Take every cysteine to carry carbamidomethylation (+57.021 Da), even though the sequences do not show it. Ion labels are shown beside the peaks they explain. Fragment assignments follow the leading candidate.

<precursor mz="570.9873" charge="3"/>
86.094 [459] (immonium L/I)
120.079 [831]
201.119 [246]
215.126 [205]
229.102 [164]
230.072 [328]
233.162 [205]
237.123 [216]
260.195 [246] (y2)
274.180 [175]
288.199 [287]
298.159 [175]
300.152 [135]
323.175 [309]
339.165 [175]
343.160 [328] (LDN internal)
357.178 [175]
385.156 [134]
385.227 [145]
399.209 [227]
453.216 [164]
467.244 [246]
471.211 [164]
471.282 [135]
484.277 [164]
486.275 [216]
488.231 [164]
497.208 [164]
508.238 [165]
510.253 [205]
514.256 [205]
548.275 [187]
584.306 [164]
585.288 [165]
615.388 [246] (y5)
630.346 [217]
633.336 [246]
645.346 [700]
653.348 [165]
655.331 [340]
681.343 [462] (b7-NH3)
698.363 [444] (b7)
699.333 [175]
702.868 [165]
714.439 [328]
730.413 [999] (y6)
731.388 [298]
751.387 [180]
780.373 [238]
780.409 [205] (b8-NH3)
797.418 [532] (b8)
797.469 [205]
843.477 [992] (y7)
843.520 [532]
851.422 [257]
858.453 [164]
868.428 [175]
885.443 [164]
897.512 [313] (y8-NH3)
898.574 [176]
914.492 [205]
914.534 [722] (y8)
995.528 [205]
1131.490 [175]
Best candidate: LGIWGGNVALDNLQIK [0.90]
Modified residues: none | Precursor mass error: -3.7 ppm | Share of listed intensity explained: 33% | Cleavages seen: 6 of 15 | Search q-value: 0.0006 | Protein's organism: Homo sapiens | Measured neutral mass: 1709.940 Da

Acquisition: Source species: Homo sapiens. Digestion enzyme: trypsin. Instrument | TripleTOF 5600.